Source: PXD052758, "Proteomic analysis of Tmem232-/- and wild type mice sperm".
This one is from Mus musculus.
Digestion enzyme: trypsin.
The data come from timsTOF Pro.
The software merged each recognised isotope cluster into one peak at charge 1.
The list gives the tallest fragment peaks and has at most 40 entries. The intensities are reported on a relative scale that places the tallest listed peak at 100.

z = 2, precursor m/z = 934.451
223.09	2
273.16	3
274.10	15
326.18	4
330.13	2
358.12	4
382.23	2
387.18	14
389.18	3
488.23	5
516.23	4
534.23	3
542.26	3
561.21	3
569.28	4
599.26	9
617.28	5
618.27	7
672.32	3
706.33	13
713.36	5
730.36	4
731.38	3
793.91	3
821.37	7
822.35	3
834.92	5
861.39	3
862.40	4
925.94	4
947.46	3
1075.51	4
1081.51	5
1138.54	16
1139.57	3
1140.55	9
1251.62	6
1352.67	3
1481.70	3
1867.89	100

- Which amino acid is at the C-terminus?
  K, lysine.

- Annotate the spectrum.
  569.28: y4, 706.33: y5 +H, 821.37: y6 +N(+0.98), 1081.51: y8 +FL, 1138.54: y9 +G, 1251.62: y10 +L, 1352.67: y11 +T, 1481.70: y12 +E, 274.10: b3 +SDA, 387.18: b4 +L, 516.23: b5 +E, 617.28: b6 +T, 730.36: b7 +L, 861.39: b15++, 599.26: b6-H2O, 925.94: precursor-NH3++, 1867.89: precursor

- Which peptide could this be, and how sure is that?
  1. SDALETLGFLN(+0.98)HYQMK, very high, 99%

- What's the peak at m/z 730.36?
  That's b7 at m/z 730.36, in other words the first 7 residues (SDALETL), charge 1+.